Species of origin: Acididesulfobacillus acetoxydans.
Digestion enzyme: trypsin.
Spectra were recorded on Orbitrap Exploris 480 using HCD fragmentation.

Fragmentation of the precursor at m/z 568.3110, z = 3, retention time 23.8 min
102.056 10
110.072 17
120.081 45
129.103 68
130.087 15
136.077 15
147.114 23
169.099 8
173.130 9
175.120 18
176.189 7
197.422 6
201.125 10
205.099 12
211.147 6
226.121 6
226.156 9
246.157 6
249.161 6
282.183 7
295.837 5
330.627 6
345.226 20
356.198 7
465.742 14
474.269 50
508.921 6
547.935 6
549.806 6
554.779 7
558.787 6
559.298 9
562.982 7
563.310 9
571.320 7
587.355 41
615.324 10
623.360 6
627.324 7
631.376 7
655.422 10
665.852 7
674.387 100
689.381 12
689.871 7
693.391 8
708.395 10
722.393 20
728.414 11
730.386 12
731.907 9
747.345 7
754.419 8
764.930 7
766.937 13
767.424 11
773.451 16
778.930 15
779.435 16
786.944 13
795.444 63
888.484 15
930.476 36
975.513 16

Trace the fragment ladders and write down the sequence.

Precursor at m/z 568.3110 and 3+, hence neutral mass 1701.911 Da.

Here is the y series, read from the C-terminus and starting from water plus a proton (19.018):
y1 175.120: +156.102 = R
y2 246.157: +71.037 = A
y3 345.226: +99.069 = V
y4 474.269: +129.043 = E
y5 587.355: +113.086 = L/I
y6 674.387: +87.032 = S
y7 773.451: +99.064 = V
y8 888.484: +115.033 = D
y9 975.513: +87.029 = S
From the last y ion to the intact peptide (MH+): 727.41 = unidentified residues

b ions in order from the N-terminus, measured from a proton (1.007):
b2 205.099: +204.092 = perhaps F + G (order unknown)
b? 615.324: +410.225 = unidentified residues
b? 728.414: +113.090 = L/I
b? 930.476: +202.062 = perhaps A + M, or C + V, or D + S (order unknown)

These singly charged ions give only part of the sequence: [204.092][410.225]LSDVSLEVAR. L = Leu or Ile.

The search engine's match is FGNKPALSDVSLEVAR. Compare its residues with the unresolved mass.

204.092 = FG (calculated 204.090)
410.225 = NKPA (calculated 410.228)
Total: 1701.905 Da calculated, 1701.911 Da from the precursor.

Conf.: 99%
Annotated peaks: 102.056: imm. E; 120.081: imm. F; 169.099: internal-PA; 173.130: internal-LS-CO; 175.120: y1; 201.125: internal-LS; 205.099: b2; 226.156: internal-KP; 246.157: y2; 282.183: internal-PAL; 345.226: y3; 356.198: b7-NH3++; 465.742: b9++; 474.269: y4; 558.787: b11++; 571.320: y11-H2O++; 587.355: y5; 615.324: b6; 674.387: y6; 728.414: b7; 773.451: y7; 888.484: y8; 930.476: b9; 975.513: y9